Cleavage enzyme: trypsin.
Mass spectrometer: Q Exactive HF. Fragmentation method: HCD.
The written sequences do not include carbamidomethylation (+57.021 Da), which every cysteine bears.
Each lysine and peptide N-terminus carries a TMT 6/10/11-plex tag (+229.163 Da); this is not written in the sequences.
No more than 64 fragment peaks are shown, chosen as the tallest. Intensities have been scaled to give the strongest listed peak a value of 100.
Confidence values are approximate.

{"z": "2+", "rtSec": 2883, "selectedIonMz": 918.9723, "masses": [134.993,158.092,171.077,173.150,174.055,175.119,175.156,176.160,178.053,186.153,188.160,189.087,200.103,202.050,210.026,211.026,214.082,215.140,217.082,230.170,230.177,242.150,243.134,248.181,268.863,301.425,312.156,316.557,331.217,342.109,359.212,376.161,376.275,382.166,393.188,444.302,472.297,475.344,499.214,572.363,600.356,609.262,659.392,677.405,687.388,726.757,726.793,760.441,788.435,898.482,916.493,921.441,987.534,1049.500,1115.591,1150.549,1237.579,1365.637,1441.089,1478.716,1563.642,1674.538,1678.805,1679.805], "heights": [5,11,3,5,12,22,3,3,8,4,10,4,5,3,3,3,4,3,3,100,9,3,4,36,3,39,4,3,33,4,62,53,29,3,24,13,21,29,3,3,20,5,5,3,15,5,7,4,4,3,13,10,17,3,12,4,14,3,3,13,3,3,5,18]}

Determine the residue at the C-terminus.
Arginine (R).

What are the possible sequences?
ELQSTQAQLSEW[+31.9898]R [fairly high, 90%]

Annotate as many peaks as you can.
175.119 -> y1, 393.188 -> y2, 609.262 -> y4, 921.441 -> y7, 1049.500 -> y8, 1150.549 -> y9, 1237.579 -> y10, 1365.637 -> y11, 1478.716 -> y12, 359.212 -> b1, 472.297 -> b2, 600.356 -> b3, 687.388 -> b4, 788.435 -> b5, 916.493 -> b6, 987.534 -> b7, 1115.591 -> b8, 158.092 -> y1-NH3, 376.161 -> y2-NH3, 898.482 -> b6-H2O, 331.217 -> a1, 444.302 -> a2, 572.363 -> a3, 659.392 -> a4, 760.441 -> a5, 171.077 -> ST-H2O internal, 189.087 -> ST internal, 200.103 -> QA internal, 217.082 -> SE internal, 242.150 -> LQ internal, 230.170 -> intact tag

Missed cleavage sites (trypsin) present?
Missed sites: 0.

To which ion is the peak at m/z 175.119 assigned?
m/z 175.119 is identified as y1, representing the last residue (R), charge 1+.

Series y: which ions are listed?
y1, y2, y4, y7, y8, y9, y10, y11 and y12.